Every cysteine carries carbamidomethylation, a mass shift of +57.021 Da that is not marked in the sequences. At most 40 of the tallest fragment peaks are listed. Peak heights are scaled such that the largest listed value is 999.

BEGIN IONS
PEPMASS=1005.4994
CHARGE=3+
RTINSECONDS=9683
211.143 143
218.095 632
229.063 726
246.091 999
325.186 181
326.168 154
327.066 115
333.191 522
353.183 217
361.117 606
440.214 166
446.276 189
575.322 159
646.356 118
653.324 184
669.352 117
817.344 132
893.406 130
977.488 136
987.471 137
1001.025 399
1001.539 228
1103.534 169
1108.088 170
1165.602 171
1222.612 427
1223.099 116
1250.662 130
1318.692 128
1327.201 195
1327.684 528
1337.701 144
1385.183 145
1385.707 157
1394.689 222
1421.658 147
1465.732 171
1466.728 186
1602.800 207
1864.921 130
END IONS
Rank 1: NMDPLNDN(deam)VATLLHQSSDRFVAELWK
Match confidence: fairly confident
Mods: deamidation on N8
Formula: C132H204N36O43S
Calculated monoisotopic mass: 3013.4604 Da
Precursor error: +5.3 ppm
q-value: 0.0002
Species: Mus musculus
Precursor neutral mass: 3013.476 Da
Peaks accounted for:
- y2, 333.19
- y3, 446.28
- y4, 575.32
- y5, 646.36
- y10, 1250.66
- y11, 1337.70
- y11(2+), 669.35
- y12, 1465.73
- y13, 1602.80
- y17(2+), 1001.03
- y19(2+), 1108.09
- y20(2+), 1165.60
- y21(2+), 1222.61
- y23(2+), 1327.68
- y24(2+), 1385.18
- b2, 246.09
- b3, 361.12
- y23-H2O(2+), 1318.69
- b2-NH3, 229.06
- b13-H2O, 1394.69
- a2, 218.10
- internal PL, 211.14
- internal PLN, 325.19
- internal DPLN, 440.21
- y12+i, 1466.73

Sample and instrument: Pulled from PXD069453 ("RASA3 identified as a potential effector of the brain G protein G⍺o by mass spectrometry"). Sample: Mus musculus. Conditions of this sample: material: whole brain lysate immunoprecipitate; treatment: anti-Gαo IP, GDP; dose: 100 µM nucleotide; extract: gel plug in-gel tryptic digest. Digest: trypsin. Spectra were recorded on Q Exactive Plus using HCD fragmentation.